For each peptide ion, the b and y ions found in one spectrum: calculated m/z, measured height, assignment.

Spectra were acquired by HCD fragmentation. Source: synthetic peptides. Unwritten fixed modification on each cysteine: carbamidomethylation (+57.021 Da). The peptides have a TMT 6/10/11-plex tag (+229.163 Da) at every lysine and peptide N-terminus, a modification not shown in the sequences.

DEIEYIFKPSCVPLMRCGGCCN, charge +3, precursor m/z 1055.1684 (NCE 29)
[293.091,3%] (y2)
[345.197,21%] (b1)
[474.240,17%] (b2)
[587.324,7%] (b3)
[716.366,15%] (b4)
[727.196,2%] (y6)
[748.924,100%] (b8²⁺)
[840.966,5%] (b10²⁺)
[879.430,17%] (b5)
[920.981,19%] (b11²⁺)
[970.516,33%] (b12²⁺)
[992.514,17%] (b6)
[1012.962,10%] (y15²⁺)
[1075.584,6%] (b14²⁺)
[1086.496,9%] (y16²⁺)
[1139.582,9%] (b7)
[1141.104,7%] (b15²⁺)
[1224.474,23%] (y10)
[1289.091,4%] (y19²⁺)
[1345.633,5%] (y20²⁺)
[1667.658,17%] (y14)

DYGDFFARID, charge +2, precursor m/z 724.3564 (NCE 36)
[134.045,3%] (y1)
[247.129,13%] (y2)
[345.197,61%] (b1)
[403.230,7%] (y3)
[508.260,7%] (b2)
[565.282,7%] (b3)
[601.296,25%] (b8²⁺)
[621.336,5%] (y5)
[680.309,100%] (b4)
[768.404,49%] (y6)
[827.377,42%] (b5)
[940.452,7%] (y8)
[974.446,13%] (b6)
[1045.483,15%] (b7)
[1103.516,13%] (y9)

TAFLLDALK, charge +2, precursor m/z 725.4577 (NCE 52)
[331.218,88%] (b1)
[376.276,35%] (y1)
[402.255,100%] (b2)
[489.360,9%] (y2)
[549.323,61%] (b3)
[560.397,13%] (y3)
[662.407,15%] (b4)
[675.424,4%] (y4)
[775.492,3%] (b5)
[788.508,2%] (y5)
[890.518,11%] (b6)

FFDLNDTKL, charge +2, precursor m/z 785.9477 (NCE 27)
[377.239,32%] (b1)
[489.360,9%] (y2)
[524.307,16%] (b2)
[590.407,90%] (y3)
[639.334,100%] (b3)
[705.434,9%] (y4)
[720.400,50%] (b8²⁺)
[752.418,15%] (b4)
[819.477,16%] (y5)
[866.461,5%] (b5)
[932.561,68%] (y6)
[981.488,59%] (b6)
[1047.588,14%] (y7)
[1194.657,18%] (y8)

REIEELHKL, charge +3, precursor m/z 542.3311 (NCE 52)
[132.102,3%] (y1)
[193.639,29%] (b1²⁺)
[258.161,35%] (b2²⁺)
[313.713,13%] (y3²⁺)
[314.703,10%] (b3²⁺)
[379.224,43%] (b4²⁺)
[386.271,57%] (b1)
[443.745,33%] (b5²⁺)
[489.360,100%] (y2)
[499.298,26%] (y6²⁺)
[500.287,9%] (b6²⁺)
[515.314,24%] (b2)
[626.419,24%] (y3)
[628.398,11%] (b3)
[757.441,44%] (b4)
[886.483,49%] (b5)
[999.567,6%] (b6)

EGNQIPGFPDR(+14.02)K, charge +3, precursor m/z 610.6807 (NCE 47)
[273.700,23%] (y2²⁺)
[331.213,28%] (y3²⁺)
[359.213,29%] (b1)
[376.276,57%] (y1)
[379.740,2%] (y4²⁺)
[416.234,29%] (b2)
[530.277,77%] (b3)
[546.393,15%] (y2)
[658.336,100%] (b4)
[758.472,6%] (y4)
[771.420,21%] (b5)
[925.494,7%] (b7)
[962.562,4%] (y6)
[1059.615,32%] (y7)
[1072.562,2%] (b8)
[1172.699,2%] (y8)

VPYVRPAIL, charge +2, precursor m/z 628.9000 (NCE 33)
[245.186,3%] (y2)
[329.239,86%] (b1)
[413.276,5%] (y4)
[422.766,18%] (b5²⁺)
[464.784,2%] (y8²⁺)
[506.811,3%] (b7²⁺)
[563.353,12%] (b8²⁺)
[569.377,2%] (y5)
[589.355,6%] (b3)
[668.445,2%] (y6)
[688.423,5%] (b4)
[831.509,2%] (y7)
[844.524,1%] (b5)
[928.561,100%] (y8)

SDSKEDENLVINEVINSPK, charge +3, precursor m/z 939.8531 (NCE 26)
[376.276,10%] (y1)
[432.229,10%] (b2)
[473.328,57%] (y2)
[503.284,3%] (b5²⁺)
[560.361,27%] (y3)
[560.798,33%] (b6²⁺)
[625.319,7%] (b7²⁺)
[674.403,57%] (y4)
[682.341,13%] (b8²⁺)
[738.883,50%] (b9²⁺)
[787.488,53%] (y5)
[788.417,100%] (b10²⁺)
[844.959,70%] (b11²⁺)
[886.556,27%] (y6)
[901.980,33%] (b12²⁺)
[966.502,87%] (b13²⁺)
[1015.599,17%] (y7)
[1016.036,90%] (b14²⁺)
[1072.578,50%] (b15²⁺)
[1129.641,47%] (y8)
[1173.115,27%] (b17²⁺)
[1193.665,7%] (y17²⁺)
[1242.725,20%] (y9)
[1341.794,3%] (y10)
[1575.827,3%] (b10)

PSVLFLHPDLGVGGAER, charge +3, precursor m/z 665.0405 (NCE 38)
[175.119,23%] (y1)
[304.162,2%] (y2)
[414.255,12%] (b2)
[432.220,4%] (y4)
[485.751,2%] (y10²⁺)
[489.242,15%] (y5)
[512.313,4%] (b7²⁺)
[513.323,43%] (b3)
[554.281,1%] (y11²⁺)
[588.310,6%] (y6)
[618.353,4%] (b9²⁺)
[626.407,88%] (b4)
[645.331,25%] (y7)
[703.406,3%] (b11²⁺)
[758.416,62%] (y8)
[773.476,100%] (b5)
[809.961,1%] (b14²⁺)
[873.442,22%] (y9)
[886.560,38%] (b6)
[970.495,78%] (y10)
[1023.619,2%] (b7)
[1107.554,8%] (y11)
[1220.638,2%] (y12)
[1367.707,2%] (y13)

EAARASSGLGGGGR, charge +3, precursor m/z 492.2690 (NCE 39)
[175.119,24%] (y1)
[232.140,2%] (y2)
[258.648,2%] (y6²⁺)
[289.162,3%] (y3)
[329.198,24%] (b4²⁺)
[346.183,10%] (y4)
[359.213,11%] (b1)
[364.716,3%] (b5²⁺)
[403.205,58%] (y5)
[408.232,3%] (b6²⁺)
[430.250,16%] (b2)
[451.748,3%] (b7²⁺)
[480.259,21%] (b8²⁺)
[487.760,2%] (y11²⁺)
[501.287,14%] (b3)
[516.289,12%] (y6)
[536.801,9%] (b9²⁺)
[558.797,29%] (y13²⁺)
[565.312,18%] (b10²⁺)
[573.310,30%] (y7)
[593.823,23%] (b11²⁺)
[622.333,25%] (b12²⁺)
[650.844,32%] (b13²⁺)
[660.342,100%] (y8)
[747.374,14%] (y9)
[818.411,21%] (y10)

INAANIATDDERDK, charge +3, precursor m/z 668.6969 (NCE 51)
[324.206,12%] (y3²⁺)
[343.254,61%] (b1)
[376.276,76%] (y1)
[388.727,22%] (y4²⁺)
[446.240,3%] (y5²⁺)
[457.297,99%] (b2)
[491.303,41%] (y2)
[528.334,100%] (b3)
[599.371,69%] (b4)
[647.404,6%] (y3)
[713.414,70%] (b5)
[776.446,19%] (y4)
[826.498,4%] (b6)
[891.473,6%] (y5)
[897.536,2%] (b7)
[1178.585,3%] (y8)

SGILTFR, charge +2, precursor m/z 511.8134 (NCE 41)
[175.119,81%] (y1)
[317.202,11%] (b1)
[322.187,11%] (y2)
[374.224,33%] (b2)
[423.235,8%] (y3)
[487.308,100%] (b3)
[536.319,8%] (y4)
[600.392,62%] (b4)
[649.403,3%] (y5)
[701.440,27%] (b5)
[706.425,12%] (y6)

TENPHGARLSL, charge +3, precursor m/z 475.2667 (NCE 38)
[110.071,16%] (immonium H)
[132.102,4%] (y1)
[219.134,4%] (y2)
[331.218,9%] (b1)
[332.218,2%] (y3)
[377.222,20%] (y7²⁺)
[404.711,5%] (b5²⁺)
[425.748,7%] (y8²⁺)
[433.222,4%] (b6²⁺)
[460.260,44%] (b2)
[468.740,2%] (b7²⁺)
[488.319,2%] (y4)
[546.791,2%] (b8²⁺)
[559.356,6%] (y5)
[574.303,100%] (b3)
[616.378,78%] (y6)
[671.356,3%] (b4)
[753.437,18%] (y7)
[850.489,5%] (y8)

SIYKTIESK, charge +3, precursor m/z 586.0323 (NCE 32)
[317.202,29%] (b1)
[376.276,28%] (y1)
[430.286,19%] (b2)
[463.308,42%] (y2)
[475.807,46%] (b4²⁺)
[526.331,50%] (b5²⁺)
[582.374,26%] (y6²⁺)
[582.873,100%] (b6²⁺)
[592.350,77%] (y3)
[593.350,33%] (b3)
[647.395,69%] (b7²⁺)
[663.905,50%] (y7²⁺)
[690.911,15%] (b8²⁺)
[705.434,19%] (y4)
[720.447,38%] (y8²⁺)
[806.482,31%] (y5)